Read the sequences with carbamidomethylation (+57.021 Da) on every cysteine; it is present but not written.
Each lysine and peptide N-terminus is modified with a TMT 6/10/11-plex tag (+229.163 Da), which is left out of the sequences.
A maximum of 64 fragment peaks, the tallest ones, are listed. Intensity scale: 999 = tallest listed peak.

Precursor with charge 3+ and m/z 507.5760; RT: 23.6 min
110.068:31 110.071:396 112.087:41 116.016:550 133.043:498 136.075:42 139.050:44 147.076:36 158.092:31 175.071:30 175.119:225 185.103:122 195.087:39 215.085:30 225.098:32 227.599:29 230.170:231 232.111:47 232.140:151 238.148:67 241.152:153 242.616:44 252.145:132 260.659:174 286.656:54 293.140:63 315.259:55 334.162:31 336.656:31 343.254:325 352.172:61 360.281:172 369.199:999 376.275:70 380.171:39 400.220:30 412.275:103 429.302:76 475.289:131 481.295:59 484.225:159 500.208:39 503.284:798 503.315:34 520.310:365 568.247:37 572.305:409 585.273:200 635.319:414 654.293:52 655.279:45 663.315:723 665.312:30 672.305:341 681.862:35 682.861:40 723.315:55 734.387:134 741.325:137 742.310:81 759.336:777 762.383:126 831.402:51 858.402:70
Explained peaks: 175.119 y1; 232.140 y2; 369.199 y3; 185.103 y3^2; 484.225 y4; 242.616 y4^2; 585.273 y5; 293.140 y5^2; 672.305 y6; 336.656 y6^2; 759.336 y7; 380.171 y7^2; 858.402 y8; 343.254 b1; 503.284 b2; 663.315 b3; 762.383 b4; 158.092 y1-NH3; 352.172 y3-NH3; 568.247 y5-NH3; 654.293 y6-H2O; 655.279 y6-NH3; 741.325 y7-H2O; 742.310 y7-NH3; 831.402 b5-H2O; 315.259 a1; 475.289 a2; 635.319 a3; 734.387 a4; 147.076 internal SS-CO; 175.071 internal SS; 195.087 internal HG; 110.071 immonium H; 112.087 immonium R-NH3; 133.043 immonium C(cam); 230.170 cleaved tag
Shortlist:
1) LCCVSSTDHGR [99%]
PTMs: only the fixed ones | Formula: C57[13C]4H102N19[15N]O21S2 | Calculated mass: 1519.7074 Da | Matched intensity: 72% | Bond coverage: 10 of 10 | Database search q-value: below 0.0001 | Protein match: Sialidase-2 (Neu2, Q9JMH3) | Precursor neutral mass: 1519.706 Da | Residues the ladder does not order: none

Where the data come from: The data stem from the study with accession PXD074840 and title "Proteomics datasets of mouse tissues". Sample organism: Mus musculus. Recorded for this sample: strain: C57BL/6N; sex: male and female mixed in TMT set. enzyme=trypsin. Instrument: Orbitrap Exploris 240 (fragmentation by HCD).